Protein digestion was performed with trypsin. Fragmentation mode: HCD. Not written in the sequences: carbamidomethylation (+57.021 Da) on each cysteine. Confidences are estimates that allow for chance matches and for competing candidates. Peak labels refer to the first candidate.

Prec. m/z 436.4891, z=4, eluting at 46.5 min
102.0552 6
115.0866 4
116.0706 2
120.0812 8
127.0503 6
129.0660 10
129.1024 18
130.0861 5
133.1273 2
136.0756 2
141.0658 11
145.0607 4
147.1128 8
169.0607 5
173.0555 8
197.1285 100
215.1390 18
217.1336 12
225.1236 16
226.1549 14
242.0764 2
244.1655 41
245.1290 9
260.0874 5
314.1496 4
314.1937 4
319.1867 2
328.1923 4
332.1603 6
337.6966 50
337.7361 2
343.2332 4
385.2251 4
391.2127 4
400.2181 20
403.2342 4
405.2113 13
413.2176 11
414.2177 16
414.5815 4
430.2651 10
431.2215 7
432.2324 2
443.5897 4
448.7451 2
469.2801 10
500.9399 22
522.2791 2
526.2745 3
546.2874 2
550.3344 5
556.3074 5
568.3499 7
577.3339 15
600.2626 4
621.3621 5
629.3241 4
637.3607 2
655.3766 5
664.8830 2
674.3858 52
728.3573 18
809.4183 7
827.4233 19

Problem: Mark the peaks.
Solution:
197.1285,int. VP
674.3858,y6
337.6966,y6++
244.1655,y2
500.9399,y14+++
129.1024,y1-H2O
215.1390,a2
225.1236,b2-H2O
577.3339,y5
226.1549,y2-H2O
217.1336,int. PF-CO
430.2651,y4
245.1290,int. PF
173.0555,int. GD
147.1128,y1
120.0812,imm(F)
102.0552,a1
332.1603,int. PFS
260.0874,int. GDS
621.3621,y11++
130.0861,y1-NH3
414.5815,y11+++
314.1496,int. PFS-H2O
145.0607,int. GD-CO
443.5897,y12+++
343.2332,y3
526.2745,b10-H2O++
664.8830,y12++
432.2324,prec-NH3++++
242.0764,int. GDS-H2O

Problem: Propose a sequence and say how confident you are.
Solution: ELGDSPKDKVPFSVPK
Certainty: firm, 99%
Could also be: none

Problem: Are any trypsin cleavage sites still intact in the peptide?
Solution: The number of missed sites is 2: after K7 and K9.

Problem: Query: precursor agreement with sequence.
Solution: Theory gives m/z 436.4885; the error is then +1.3 ppm.